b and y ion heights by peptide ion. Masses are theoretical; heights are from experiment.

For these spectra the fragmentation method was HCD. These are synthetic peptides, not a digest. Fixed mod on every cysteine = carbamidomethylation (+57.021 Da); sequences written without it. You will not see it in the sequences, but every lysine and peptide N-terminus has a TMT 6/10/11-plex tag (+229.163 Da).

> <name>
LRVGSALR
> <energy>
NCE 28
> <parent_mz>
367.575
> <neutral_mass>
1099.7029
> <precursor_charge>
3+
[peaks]
- 175.119|95 = y1
- 180.124|3 = y3++
- 223.640|9 = y4++
- 250.181|54 = b2++
- 252.150|6 = y5++
- 288.203|18 = y2
- 299.716|4 = b3++
- 301.685|3 = y6++
- 328.226|4 = b4++
- 343.254|21 = b1
- 359.240|36 = y3
- 371.742|19 = b5++
- 379.735|11 = y7++
- 407.261|100 = b6++
- 446.272|44 = y4
- 463.803|99 = b7++
- 503.294|78 = y5
- 602.362|23 = y6
- 813.514|8 = b6
//

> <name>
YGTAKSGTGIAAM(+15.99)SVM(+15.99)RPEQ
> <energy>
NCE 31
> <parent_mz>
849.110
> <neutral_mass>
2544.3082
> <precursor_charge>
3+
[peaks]
- 373.172|44 = y3
- 393.234|33 = b1
- 490.302|33 = b5++
- 529.273|11 = y4
- 533.818|22 = b6++
- 551.303|11 = b3
- 562.329|22 = b7++
- 612.853|33 = b8++
- 641.364|67 = b9++
- 697.906|100 = b10++
- 733.424|100 = b11++
- 768.943|67 = b12++
- 775.377|11 = y6
- 842.461|11 = b13++
- 885.977|11 = b14++
//

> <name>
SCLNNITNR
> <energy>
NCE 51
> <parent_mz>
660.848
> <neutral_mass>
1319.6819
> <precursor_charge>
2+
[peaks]
- 175.119|69 = y1
- 289.162|11 = y2
- 317.202|40 = b1
- 390.210|9 = y3
- 477.233|100 = b2
- 503.294|5 = y4
- 590.317|35 = b3
- 617.337|3 = y5
- 704.360|50 = b4
- 731.379|4 = y6
- 818.403|22 = b5
- 844.464|1 = y7
//

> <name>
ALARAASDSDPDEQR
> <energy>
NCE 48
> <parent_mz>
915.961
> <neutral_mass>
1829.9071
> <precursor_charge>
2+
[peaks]
- 175.119|78 = y1
- 301.207|74 = b1
- 303.178|82 = y2
- 414.291|56 = b2
- 432.220|76 = y3
- 485.328|32 = b3
- 493.285|10 = b8++
- 547.247|4 = y4
- 594.315|19 = b10++
- 641.430|12 = b4
- 644.300|100 = y5
- 985.563|24 = b8
- 1187.622|12 = b10
//

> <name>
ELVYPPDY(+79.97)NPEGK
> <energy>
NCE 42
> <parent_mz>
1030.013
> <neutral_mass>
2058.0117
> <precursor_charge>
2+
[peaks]
- 359.213|81 = b1
- 376.276|10 = y1
- 433.297|30 = y2
- 472.297|100 = b2
- 562.340|3 = y3
- 571.365|62 = b3
- 614.776|1 = y8++
- 659.393|37 = y4
- 663.302|3 = y9++
- 734.429|17 = b4
- 773.435|6 = y5
- 1016.465|4 = y6
- 1131.492|1 = y7
- 1325.598|4 = y9
//

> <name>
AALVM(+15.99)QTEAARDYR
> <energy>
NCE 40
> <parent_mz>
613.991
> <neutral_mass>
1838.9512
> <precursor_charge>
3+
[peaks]
- 175.119|22 = y1
- 301.207|13 = b1
- 338.182|100 = y2
- 372.244|25 = b2
- 376.196|7 = y6++
- 440.717|4 = y7++
- 453.209|4 = y3
- 485.328|43 = b3
- 555.270|2 = y9++
- 584.397|30 = b4
- 609.310|2 = y4
- 731.432|2 = b5
- 751.385|2 = y6
- 751.895|2 = b12++
- 880.427|1 = y7
- 981.475|1 = y8
- 1109.533|1 = y9
//

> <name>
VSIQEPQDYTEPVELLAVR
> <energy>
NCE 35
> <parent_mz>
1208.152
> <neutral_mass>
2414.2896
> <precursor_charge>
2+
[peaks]
- 175.119|17 = y1
- 274.187|3 = y2
- 329.239|40 = b1
- 345.224|6 = y3
- 416.271|48 = b2
- 458.309|6 = y4
- 529.355|34 = b3
- 571.393|23 = y5
- 657.413|56 = b4
- 700.435|5 = y6
- 786.456|92 = b5
- 799.504|1 = y7
- 815.428|2 = y14++
- 883.509|3 = b6
- 896.556|55 = y8
- 1011.567|7 = b7
- 1025.599|8 = y9
- 1126.594|38 = b8
- 1289.710|67 = y11
- 1390.705|7 = b10
- 1404.737|11 = y12
- 1519.748|22 = b11
- 1532.796|5 = y13
- 1629.848|100 = y14
- 1715.869|2 = b13
- 1758.891|18 = y15
- 1844.911|3 = b14
- 1886.949|11 = y16
- 1957.996|1 = b15
//

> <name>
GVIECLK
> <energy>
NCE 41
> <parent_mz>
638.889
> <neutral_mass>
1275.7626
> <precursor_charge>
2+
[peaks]
- 287.192|70 = b1
- 376.276|81 = y1
- 386.260|100 = b2
- 489.360|30 = y2
- 499.344|57 = b3
- 628.387|68 = b4
- 649.390|56 = y3
- 778.433|51 = y4
- 788.417|57 = b5
- 891.517|37 = y5
- 901.501|22 = b6
- 990.586|6 = y6
//

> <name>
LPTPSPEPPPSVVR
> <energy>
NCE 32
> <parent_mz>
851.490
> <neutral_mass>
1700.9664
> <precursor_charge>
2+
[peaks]
- 175.119|9 = y1
- 274.187|1 = y2
- 343.254|97 = b1
- 376.227|10 = y7++
- 440.307|4 = b2
- 489.274|8 = y9++
- 532.790|2 = y10++
- 541.355|21 = b3
- 557.341|2 = y5
- 581.317|9 = y11++
- 631.841|3 = y12++
- 654.393|4 = y6
- 680.367|6 = y13++
- 725.440|8 = b5
- 751.446|75 = y7
- 880.489|2 = y8
- 951.535|33 = b7
- 977.541|15 = y9
- 1048.588|2 = b8
- 1064.573|4 = y10
- 1161.626|28 = y11
- 1262.674|5 = y12
- 1329.725|2 = b11
- 1359.727|100 = y13
- 1428.794|2 = b12
- 1527.862|3 = b13
//

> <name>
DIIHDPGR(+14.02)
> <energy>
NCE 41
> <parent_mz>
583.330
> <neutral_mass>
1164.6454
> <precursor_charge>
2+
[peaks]
- 189.135|26 = y1
- 343.209|100 = y3
- 345.197|34 = b1
- 354.716|1 = b4++
- 412.229|2 = b5++
- 458.281|25 = b2
- 571.365|18 = b3
- 708.424|4 = b4
- 823.451|13 = b5
//

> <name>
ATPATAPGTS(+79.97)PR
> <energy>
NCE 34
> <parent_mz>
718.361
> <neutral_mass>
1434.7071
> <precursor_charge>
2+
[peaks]
- 175.119|41 = y1
- 272.172|100 = y2
- 301.207|33 = b1
- 402.255|45 = b2
- 570.345|8 = b4
- 671.393|16 = b5
- 694.292|6 = y6
- 742.430|36 = b6
- 896.504|4 = b8
- 997.552|3 = b9
- 1034.467|5 = y10
//

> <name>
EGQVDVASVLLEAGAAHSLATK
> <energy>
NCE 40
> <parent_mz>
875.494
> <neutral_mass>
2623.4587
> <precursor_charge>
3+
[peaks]
- 359.213|12 = b1
- 376.276|57 = y1
- 416.234|4 = b2
- 443.271|12 = y6++
- 477.323|35 = y2
- 544.293|26 = b3
- 548.361|45 = y3
- 643.361|14 = b4
- 661.445|35 = y4
- 748.477|77 = y5
- 758.388|100 = b5
- 857.457|33 = b6
- 885.536|36 = y6
- 928.494|32 = b7
- 956.573|12 = y7
- 1015.526|41 = b8
- 1084.631|19 = y9
- 1114.594|33 = b9
- 1155.668|13 = y10
- 1227.678|31 = b10
- 1284.711|9 = y11
- 1340.762|10 = b11
- 1397.795|7 = y12
- 1469.805|7 = b12
//